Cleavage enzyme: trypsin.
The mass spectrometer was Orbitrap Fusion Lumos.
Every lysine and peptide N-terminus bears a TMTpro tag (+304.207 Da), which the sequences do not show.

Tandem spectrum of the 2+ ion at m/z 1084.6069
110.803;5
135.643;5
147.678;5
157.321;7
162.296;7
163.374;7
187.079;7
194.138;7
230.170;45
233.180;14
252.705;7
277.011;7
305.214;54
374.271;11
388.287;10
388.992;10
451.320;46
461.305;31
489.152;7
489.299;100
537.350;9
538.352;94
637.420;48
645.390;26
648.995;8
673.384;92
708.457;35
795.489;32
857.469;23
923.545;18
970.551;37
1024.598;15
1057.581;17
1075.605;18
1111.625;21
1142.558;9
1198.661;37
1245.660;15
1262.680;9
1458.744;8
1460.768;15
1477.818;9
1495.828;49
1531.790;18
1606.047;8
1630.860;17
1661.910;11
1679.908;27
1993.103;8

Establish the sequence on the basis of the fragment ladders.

Neutral mass 2167.199 Da (precursor m/z 1084.6069, 2+).

From the C-terminus, the y series, with water plus one proton (19.018) as its origin:
y1 451.320: +432.302 = K(+304.21)
y2 538.352: +87.032 = S
y3 637.420: +99.068 = V
y4 708.457: +71.037 = A
y5 795.489: +87.032 = S
y6 923.545: +128.056 = Q
y7 1024.598: +101.053 = T
y8 1111.625: +87.027 = S
y9 1198.661: +87.036 = S
y 1495.828: +297.167 = a gap (residues unknown)
y 1679.908: +184.080 = a gap (could be P + S, in either order)
The last y ion falls 488.30 short of MH+, which corresponds to a gap (could be P + S, after taking off the terminal +304.21, in either order)

b ions read from the N-terminal end; the starting point is a proton (1.007):
b2 489.299: +488.292 = a gap (could be P + S, after taking off the terminal +304.21, in either order)
b4 673.384: +184.085 = a gap (could be P + S, in either order)
b6 857.469: +184.085 = a gap (could be P + S, in either order)
b7 970.551: +113.082 = L/I
b8 1057.581: +87.030 = S
b10 1245.660: +188.079 = a gap (could be G + M, or S + T, in either order)
b 1531.790: +286.130 = a gap (residues unknown)
b 1630.860: +99.070 = V
From the last b ion up to MH+ less water: 519.34 = a gap (could be K(+304.21) + S, in either order)

Putting the steps together: {488.292}{184.085}{184.085}LSSTQSAVSK. This is not a full sequence. I and L are not distinguished.

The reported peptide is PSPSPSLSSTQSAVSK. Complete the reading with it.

- (tmtpro)-PS: calculated 488.292, observed 488.292
- PS: calculated 184.085, observed 184.085
- PS: calculated 184.085, observed 184.085
The peptide's calculated mass is 2167.198 Da.

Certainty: very strong, 99%
Peaks accounted for: 305.214 (intact tag); 374.271 (a1); 451.320 (y1); 461.305 (a2); 489.299 (b2); 538.352 (y2); 637.420 (y3); 645.390 (a4); 673.384 (b4); 708.457 (y4); 795.489 (y5); 857.469 (b6); 923.545 (y6); 970.551 (b7); 1024.598 (y7); 1057.581 (b8); 1075.605 (p-H2O(2+)); 1111.625 (y8); 1198.661 (y9); 1245.660 (b10); 1477.818 (y12-H2O); 1495.828 (y12); 1531.790 (b13); 1630.860 (b14); 1661.910 (y14-H2O); 1679.908 (y14)